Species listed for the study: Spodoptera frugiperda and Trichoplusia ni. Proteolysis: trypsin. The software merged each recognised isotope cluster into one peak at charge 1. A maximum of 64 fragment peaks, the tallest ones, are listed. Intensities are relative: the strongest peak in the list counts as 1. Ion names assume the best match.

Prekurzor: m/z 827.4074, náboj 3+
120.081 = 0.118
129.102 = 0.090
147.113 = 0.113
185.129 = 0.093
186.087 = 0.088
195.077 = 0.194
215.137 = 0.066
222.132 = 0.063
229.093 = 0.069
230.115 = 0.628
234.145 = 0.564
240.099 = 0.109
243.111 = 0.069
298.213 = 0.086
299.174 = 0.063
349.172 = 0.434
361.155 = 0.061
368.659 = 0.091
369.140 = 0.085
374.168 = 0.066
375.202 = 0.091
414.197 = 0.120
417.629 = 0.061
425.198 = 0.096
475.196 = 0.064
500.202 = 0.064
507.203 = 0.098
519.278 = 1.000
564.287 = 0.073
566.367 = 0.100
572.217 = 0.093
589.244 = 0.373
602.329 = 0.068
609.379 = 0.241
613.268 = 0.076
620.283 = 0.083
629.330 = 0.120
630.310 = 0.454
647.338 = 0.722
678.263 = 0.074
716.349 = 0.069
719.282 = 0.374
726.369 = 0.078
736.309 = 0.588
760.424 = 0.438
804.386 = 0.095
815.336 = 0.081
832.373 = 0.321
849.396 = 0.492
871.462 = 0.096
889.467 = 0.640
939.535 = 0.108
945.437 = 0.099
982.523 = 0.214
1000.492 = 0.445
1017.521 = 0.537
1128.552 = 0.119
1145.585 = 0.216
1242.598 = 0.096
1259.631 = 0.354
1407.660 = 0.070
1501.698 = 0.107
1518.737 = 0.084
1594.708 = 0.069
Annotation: 147.113: y1 +K, 234.145: y2 +S, 349.172: y3 +D, 519.278: y5 +GL, 647.338: y6 +Q, 760.424: y7 +I, 889.467: y8 +E, 1017.521: y9 +Q, 1145.585: y10 +Q, 1259.631: y11 +N, 630.310: y11(2+), 716.349: y13(2+) +TA, 1518.737: y14 +S, 230.115: b2 +TQ, 361.155: b3 +M, 475.196: b4 +N, 589.244: b5 +N, 736.309: b6 +F, 849.396: b7 +L, 129.102: y1-H2O, 629.330: y6-H2O, 871.462: y8-H2O, 1000.492: y9-NH3, 1128.552: y10-NH3, 564.287: y10-H2O(2+), 1242.598: y11-NH3, 1501.698: y14-NH3, 572.217: b5-NH3, 719.282: b6-NH3, 832.373: b7-NH3, 186.087: internal AN, 229.093: internal NN, 243.111: internal NQ, 299.174: internal IQG, 374.168: internal STAN, 375.202: internal NFL, 414.197: internal QGLD, 507.203: internal MNNF, 120.081: F immonium
Peptide matches:
1. TQMNNFLLSTANQQEIQGLDSK: 99%
Modifications: none; Molecular formula: C104H170N30O38S; Calculated monoisotopic mass: 2479.2013 Da; Cleavages seen: 18 of 21; Observed mass: 2479.200 Da; Residues whose order the peaks leave open: T1-Q2, T10-A11, G18-L19